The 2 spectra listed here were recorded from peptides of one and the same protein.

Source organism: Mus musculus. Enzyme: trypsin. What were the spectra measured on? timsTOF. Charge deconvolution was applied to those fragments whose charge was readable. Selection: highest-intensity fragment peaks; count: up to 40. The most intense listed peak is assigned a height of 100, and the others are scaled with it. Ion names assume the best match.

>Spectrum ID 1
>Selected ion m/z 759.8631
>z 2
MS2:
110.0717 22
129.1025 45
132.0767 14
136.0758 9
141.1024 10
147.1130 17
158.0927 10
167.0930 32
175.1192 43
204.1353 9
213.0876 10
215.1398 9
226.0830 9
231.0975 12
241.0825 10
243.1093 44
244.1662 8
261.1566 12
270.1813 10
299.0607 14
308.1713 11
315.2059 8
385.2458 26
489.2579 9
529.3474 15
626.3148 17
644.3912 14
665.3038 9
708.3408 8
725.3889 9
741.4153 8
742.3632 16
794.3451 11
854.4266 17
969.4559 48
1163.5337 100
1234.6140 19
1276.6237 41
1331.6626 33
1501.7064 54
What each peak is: y(1) +R = 175.12; y(3) +QW = 489.26; y(4) +H = 626.31; y(5) +V = 725.39; y(6) +E = 854.43; y(7) +D = 969.46; y(8) +H[+57.0215] = 1163.53; y(9) +L = 1276.62; b(2) +NQ = 243.11; b(5) +LH[+57.0215]D = 665.30; b(6) +E = 794.35; y(1)-NH3 = 158.09; b(2)-NH3 = 226.08; internal LH[+57.0215] = 308.17; Imm-H = 110.07
ID: NQLH[+57.0215]DEVHQWR (90%)

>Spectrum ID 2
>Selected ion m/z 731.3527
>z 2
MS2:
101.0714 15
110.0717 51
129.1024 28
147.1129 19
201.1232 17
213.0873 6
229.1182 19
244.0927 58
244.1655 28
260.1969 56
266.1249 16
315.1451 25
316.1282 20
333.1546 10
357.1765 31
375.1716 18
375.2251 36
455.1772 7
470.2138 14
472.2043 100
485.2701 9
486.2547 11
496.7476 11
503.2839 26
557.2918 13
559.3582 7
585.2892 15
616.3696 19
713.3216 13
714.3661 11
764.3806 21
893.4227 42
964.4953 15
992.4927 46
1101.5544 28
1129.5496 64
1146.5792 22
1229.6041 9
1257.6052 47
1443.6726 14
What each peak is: y(2) +QW = 333.15; y(3) +H = 470.21; b(6) = 764.38; b(7) +E = 893.42; b(8) +V = 992.49; b(8)^2+ = 496.75; b(9) +H = 1129.55; b(10) +Q = 1257.61; y(2)-H2O = 315.15; y(2)-NH3 = 316.13; a(8) = 964.50; a(9) = 1101.55; a(10) = 1229.60; Imm-Q = 101.07; Imm-H = 110.07
ID: RNQLHDEVHQW (99%)

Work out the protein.
Neuroendocrine convertase 2 (Pcsk2, P21661).

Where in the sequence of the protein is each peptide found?
RNQLHDEVHQW (418-428), NQLHDEVHQWR (419-429).

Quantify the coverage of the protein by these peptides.
2% (12 of 637 residues).